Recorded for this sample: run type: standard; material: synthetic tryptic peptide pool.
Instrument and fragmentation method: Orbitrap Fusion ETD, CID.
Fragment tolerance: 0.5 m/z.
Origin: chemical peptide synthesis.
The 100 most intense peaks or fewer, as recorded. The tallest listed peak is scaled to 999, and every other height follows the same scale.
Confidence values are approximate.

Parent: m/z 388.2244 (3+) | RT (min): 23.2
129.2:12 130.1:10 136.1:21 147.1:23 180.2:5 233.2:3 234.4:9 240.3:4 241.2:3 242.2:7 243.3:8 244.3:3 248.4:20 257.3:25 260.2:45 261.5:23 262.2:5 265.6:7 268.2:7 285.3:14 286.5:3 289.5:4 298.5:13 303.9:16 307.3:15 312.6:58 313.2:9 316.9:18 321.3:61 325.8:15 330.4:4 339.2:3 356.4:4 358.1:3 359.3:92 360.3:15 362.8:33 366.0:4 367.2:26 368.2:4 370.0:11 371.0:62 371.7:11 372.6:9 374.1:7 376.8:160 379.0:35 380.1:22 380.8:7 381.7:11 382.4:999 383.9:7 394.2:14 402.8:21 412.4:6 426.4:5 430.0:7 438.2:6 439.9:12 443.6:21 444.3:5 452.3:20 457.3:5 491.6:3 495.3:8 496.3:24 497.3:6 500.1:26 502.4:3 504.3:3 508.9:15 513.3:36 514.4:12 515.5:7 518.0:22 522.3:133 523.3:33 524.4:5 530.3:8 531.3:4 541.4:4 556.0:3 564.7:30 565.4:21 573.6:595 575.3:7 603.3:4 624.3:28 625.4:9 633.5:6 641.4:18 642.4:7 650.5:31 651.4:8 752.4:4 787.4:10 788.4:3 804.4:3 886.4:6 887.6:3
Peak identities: 147.1 [y1+], 260.2 [y2+], 359.3 [y3+], 522.3 [y4+], 650.5 [y5+], 518.0 [y8++], 513.3 [b4+], 321.3 [b5++], 402.8 [b6++], 452.3 [b7++], 367.2 [b3-NH3+], 496.3 [b4-NH3+], 624.3 [b5-NH3+], 382.4 [prec-H2O+++], 136.1 [imm Y], 360.3 [y3+ iso1], 368.2 [b3-NH3+ iso1], 497.3 [b4-NH3+ iso1], 514.4 [b4+ iso1], 523.3 [y4+ iso1], 625.4 [b5-NH3+ iso1], 651.4 [y5+ iso1]
Top candidate: QRVEQYVLK
Estimated confidence: 0.99
Monoisotopic mass: 1161.6506 Da; Error: +0.7 ppm; Precursor neutral mass: 1161.651 Da